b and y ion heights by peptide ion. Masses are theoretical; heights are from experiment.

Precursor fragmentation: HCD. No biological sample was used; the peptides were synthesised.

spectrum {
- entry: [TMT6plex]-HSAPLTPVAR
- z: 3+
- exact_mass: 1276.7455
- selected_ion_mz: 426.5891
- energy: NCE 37
MZ           intensity    ion
525.298      1.00         b3
442.277      0.85         y4
454.261      0.57         b2
175.119      0.48         y1
367.229      0.42         b1
543.325      0.36         y5
656.409      0.20         y6
753.462      0.20         y7
227.634      0.19         b2++
345.224      0.18         y3
263.153      0.14         b3++
221.642      0.13         y4++
184.118      0.11         b1++
735.435      0.10         b5
246.156      0.09         y2
311.679      0.04         b4++
622.351      0.04         b4
272.166      0.01         y5++
}

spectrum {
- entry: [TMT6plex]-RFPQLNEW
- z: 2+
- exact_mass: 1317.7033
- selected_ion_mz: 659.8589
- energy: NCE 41
MZ           intensity    ion
379.729      1.00         b4++
493.293      0.82         b6++
758.451      0.62         b4
386.271      0.60         b1
630.393      0.47         b3
205.097      0.37         y1
985.578      0.30         b6
436.271      0.22         b5++
871.535      0.19         b5
533.340      0.12         b2
557.814      0.12         b7++
1114.621     0.07         b7
}

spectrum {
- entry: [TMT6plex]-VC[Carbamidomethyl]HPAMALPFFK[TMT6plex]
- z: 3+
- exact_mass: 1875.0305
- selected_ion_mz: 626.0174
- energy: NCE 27
MZ           intensity    ion
498.751      1.00         b7++
767.465      0.51         y4
555.294      0.30         b8++
384.236      0.27         y4++
463.233      0.24         b6++
626.328      0.21         b3
397.713      0.17         b5++
523.344      0.09         y2
1109.580     0.06         b8
625.862      0.05         y9++
670.413      0.05         y3
376.276      0.04         y1
440.778      0.03         y5++
313.668      0.02         b3++
362.194      0.02         b4++
880.549      0.02         y5
951.586      0.02         y6
996.496      0.02         b7
1082.627     0.01         y7
}

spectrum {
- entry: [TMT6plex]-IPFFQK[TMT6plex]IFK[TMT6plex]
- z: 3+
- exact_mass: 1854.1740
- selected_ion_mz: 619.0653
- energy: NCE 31
MZ           intensity    ion
756.971      1.00         y8++
343.254      0.43         b1
523.344      0.05         y2
610.384      0.04         b6++
634.910      0.04         y6++
636.428      0.04         y3
666.926      0.04         b7++
376.276      0.03         y1
561.376      0.03         y5++
497.347      0.02         y4++
708.444      0.02         y7++
740.460      0.02         b8++
587.375      0.01         b3
734.444      0.01         b4
}

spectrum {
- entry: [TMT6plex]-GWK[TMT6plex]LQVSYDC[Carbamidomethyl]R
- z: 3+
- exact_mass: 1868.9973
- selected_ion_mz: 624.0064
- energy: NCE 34
MZ           intensity    ion
335.150      1.00         y2
768.435      0.65         b9++
536.339      0.23         b5++
585.874      0.15         b6++
629.390      0.12         b7++
175.119      0.08         y1
415.768      0.08         b3++
472.310      0.08         b4++
700.272      0.04         y5
848.450      0.04         b10++
}

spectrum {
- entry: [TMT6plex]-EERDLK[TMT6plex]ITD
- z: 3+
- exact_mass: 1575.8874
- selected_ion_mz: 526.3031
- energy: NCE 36
MZ           intensity    ion
609.848      1.00         y8++
380.195      0.88         b4++
235.092      0.38         y2
359.213      0.34         b1
322.682      0.31         b3++
545.327      0.25         y7++
818.518      0.22         y5
644.357      0.16         b3
705.434      0.12         y4
933.545      0.12         y6
}

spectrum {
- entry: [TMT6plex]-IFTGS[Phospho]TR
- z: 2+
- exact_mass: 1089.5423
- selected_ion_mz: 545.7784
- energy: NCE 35
MZ           intensity    ion
175.119      1.00         y1
276.167      0.93         y2
343.254      0.71         b1
490.323      0.36         b2
591.370      0.29         b3
648.392      0.15         b4
}

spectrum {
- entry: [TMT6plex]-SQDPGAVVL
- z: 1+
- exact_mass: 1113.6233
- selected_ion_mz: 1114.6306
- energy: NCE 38
MZ           intensity    ion
560.288      1.00         b3
785.399      0.26         b6
445.261      0.15         b2
317.202      0.14         b1
714.362      0.12         b5
884.468      0.10         b7
983.536      0.03         b8
555.350      0.02         y6
657.341      0.02         b4
231.170      0.01         y2
}

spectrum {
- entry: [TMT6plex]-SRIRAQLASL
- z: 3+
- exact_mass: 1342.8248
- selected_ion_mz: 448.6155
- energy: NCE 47
MZ           intensity    ion
407.266      1.00         b5++
132.102      0.83         y1
471.296      0.51         b6++
219.134      0.36         y2
237.155      0.21         b2++
371.748      0.21         b4++
317.202      0.07         b1
527.838      0.07         b7++
473.303      0.04         b2
586.387      0.04         b3
293.697      0.03         b3++
813.526      0.03         b5
941.584      0.01         b6
}

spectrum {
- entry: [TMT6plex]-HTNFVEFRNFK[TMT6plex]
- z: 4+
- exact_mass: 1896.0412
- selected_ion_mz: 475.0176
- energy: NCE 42
MZ           intensity    ion
367.229      1.00         b1
470.782      0.67         y5++
535.303      0.67         y6++
376.276      0.47         y1
184.118      0.44         b1++
291.664      0.39         b3++
584.837      0.38         y7++
582.320      0.32         b3
637.387      0.28         y3
523.344      0.19         y2
468.277      0.18         b2
234.642      0.16         b2++
658.372      0.14         y8++
365.198      0.07         b4++
729.388      0.05         b4
397.248      0.04         y4++
715.393      0.04         y9++
}

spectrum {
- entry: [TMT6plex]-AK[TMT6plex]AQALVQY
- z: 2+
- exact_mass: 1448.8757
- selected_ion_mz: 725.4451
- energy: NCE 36
MZ           intensity    ion
521.345      1.00         b6++
464.803      0.88         b5++
429.284      0.41         b4++
570.879      0.36         b7++
928.598      0.26         b5
1041.682     0.23         b6
634.908      0.17         b8++
857.561      0.16         b4
1140.750     0.10         b7
658.465      0.06         b2
729.502      0.05         b3
182.081      0.03         y1
310.140      0.03         y2
301.207      0.02         b1
}

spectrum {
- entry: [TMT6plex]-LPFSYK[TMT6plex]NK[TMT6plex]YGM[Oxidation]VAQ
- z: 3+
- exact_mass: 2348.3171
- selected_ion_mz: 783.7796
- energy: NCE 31
MZ           intensity    ion
343.254      1.00         b1
1004.042     0.56         y13++
147.076      0.19         y1
1066.613     0.16         b12++
597.868      0.12         b6++
218.114      0.06         y2
654.889      0.06         b7++
833.518      0.06         b8++
837.471      0.06         b5
915.050      0.06         b9++
674.407      0.03         b4
756.934      0.03         y9++
881.982      0.03         y11++
943.561      0.03         b10++
955.516      0.03         y12++
1102.131     0.03         b13++
1155.603     0.03         y8
}

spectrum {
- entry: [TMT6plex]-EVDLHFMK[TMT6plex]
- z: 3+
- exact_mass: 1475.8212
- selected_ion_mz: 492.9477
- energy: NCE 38
MZ           intensity    ion
573.308      1.00         b3
686.392      0.43         b4
507.316      0.42         y2
654.385      0.42         y3
376.276      0.25         y1
359.213      0.10         b1
396.225      0.08         y4++
412.229      0.07         b5++
458.281      0.07         b2
791.444      0.02         y4
823.451      0.02         b5
485.763      0.01         b6++
}